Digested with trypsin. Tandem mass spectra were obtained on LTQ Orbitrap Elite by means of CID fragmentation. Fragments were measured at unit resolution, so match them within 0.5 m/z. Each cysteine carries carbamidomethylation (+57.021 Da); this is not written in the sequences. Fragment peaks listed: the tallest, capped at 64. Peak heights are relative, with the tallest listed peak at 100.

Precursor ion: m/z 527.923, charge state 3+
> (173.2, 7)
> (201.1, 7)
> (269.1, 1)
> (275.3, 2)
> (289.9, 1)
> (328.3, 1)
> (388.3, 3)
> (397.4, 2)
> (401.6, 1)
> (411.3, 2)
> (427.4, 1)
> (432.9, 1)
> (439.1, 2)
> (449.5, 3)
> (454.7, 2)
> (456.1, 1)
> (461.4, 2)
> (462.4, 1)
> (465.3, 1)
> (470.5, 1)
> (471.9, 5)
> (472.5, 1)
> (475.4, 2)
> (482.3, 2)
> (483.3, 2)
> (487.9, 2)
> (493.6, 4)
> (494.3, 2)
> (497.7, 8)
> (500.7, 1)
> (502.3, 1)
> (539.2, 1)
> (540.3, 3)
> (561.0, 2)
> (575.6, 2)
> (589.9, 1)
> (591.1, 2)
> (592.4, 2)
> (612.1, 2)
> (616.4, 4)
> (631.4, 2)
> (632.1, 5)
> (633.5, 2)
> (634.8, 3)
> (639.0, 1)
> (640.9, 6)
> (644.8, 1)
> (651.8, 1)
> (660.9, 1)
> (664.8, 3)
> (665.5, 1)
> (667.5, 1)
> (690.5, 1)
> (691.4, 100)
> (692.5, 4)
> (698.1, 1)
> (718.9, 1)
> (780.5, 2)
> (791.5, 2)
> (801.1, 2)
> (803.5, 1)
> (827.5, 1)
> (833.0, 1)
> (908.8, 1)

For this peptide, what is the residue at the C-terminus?
Lysine, i.e. K.

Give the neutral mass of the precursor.
Take the m/z, subtract 1.00728, multiply what remains by 3, and you get 1580.747 Da.

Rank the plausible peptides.
SITCLVDEEEMKK
P(correct): 0.99

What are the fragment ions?
561.0: y9^2+, 640.9: y10^2+, 691.4: y11^2+, 201.1: b2, 173.2: a2

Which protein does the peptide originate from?
Inter-alpha-trypsin inhibitor heavy chain H1 (ITIH1, P19827), residues 537 to 549.

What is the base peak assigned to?
At m/z 691.4 the ion is y11^2+, which denotes the last 11 residues (TCLVDEEEMKK), charge 2+.